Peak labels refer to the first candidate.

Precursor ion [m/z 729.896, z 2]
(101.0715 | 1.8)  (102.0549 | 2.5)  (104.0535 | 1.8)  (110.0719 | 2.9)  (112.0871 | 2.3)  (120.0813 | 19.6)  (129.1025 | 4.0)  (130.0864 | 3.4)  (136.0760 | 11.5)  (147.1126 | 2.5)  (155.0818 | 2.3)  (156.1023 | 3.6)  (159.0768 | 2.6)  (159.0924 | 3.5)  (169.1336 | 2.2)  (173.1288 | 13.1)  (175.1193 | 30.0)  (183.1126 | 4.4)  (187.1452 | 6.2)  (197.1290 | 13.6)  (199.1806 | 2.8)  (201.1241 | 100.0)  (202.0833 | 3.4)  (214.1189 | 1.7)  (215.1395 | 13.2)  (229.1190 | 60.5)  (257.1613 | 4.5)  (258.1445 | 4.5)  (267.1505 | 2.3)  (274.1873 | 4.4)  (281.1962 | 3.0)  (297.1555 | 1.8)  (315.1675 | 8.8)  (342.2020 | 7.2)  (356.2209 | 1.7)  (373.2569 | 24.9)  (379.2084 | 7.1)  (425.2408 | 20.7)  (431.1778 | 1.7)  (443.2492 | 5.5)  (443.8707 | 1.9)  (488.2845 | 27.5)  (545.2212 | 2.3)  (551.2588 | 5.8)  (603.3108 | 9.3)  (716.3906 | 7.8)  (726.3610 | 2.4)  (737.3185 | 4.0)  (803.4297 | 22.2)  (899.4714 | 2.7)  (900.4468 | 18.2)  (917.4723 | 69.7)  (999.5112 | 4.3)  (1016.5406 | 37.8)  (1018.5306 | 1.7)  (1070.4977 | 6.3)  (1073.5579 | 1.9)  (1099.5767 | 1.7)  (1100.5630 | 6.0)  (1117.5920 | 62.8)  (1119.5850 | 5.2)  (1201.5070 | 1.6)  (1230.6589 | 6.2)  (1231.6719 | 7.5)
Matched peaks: y1 (175.1193), y2 (274.1873), y3 (373.2569), y4 (488.2845), y5 (603.3108), y6 (716.3906), y7 (803.4297), y8 (917.4723), y9 (1016.5406), y10 (1117.5920), y11 (1230.6589), b2 (229.1190), b3 (342.2020), b4 (443.2492), y2-NH3 (257.1613), y8-H2O (899.4714), y8-NH3 (900.4468), y9-NH3 (999.5112), y10-H2O (1099.5767), y10-NH3 (1100.5630), b4-H2O (425.2408), b7-NH3 (726.3610), a2 (201.1241), int(IT-CO) (187.1452), int(IT-H2O) (197.1290), int(NS) (202.0833), int(VN) (214.1189), int(IT) (215.1395), int(TVN-H2O) (297.1555), int(TVN) (315.1675), int(SLDD) (431.1778), imm R-NH3 (112.0871), y11 iso1 (1231.6719)
Hits: {"DIITVNSLDDVVR": 0.99}
PTMs: none | Intensity explained: 82% | Bond coverage: 11 of 12 | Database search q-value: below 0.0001 | Measured neutral mass: 1457.777 Da | Residues whose order the peaks leave open: D1-I2

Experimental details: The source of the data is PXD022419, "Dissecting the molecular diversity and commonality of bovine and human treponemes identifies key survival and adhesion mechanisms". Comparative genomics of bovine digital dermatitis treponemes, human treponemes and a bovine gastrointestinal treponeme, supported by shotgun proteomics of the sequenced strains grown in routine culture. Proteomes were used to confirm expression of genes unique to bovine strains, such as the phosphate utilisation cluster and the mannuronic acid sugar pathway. Sample conditions: material: cell pellet. The protein sample was treated with trypsin for digestion. Measurements were performed with Q Exactive as the instrument.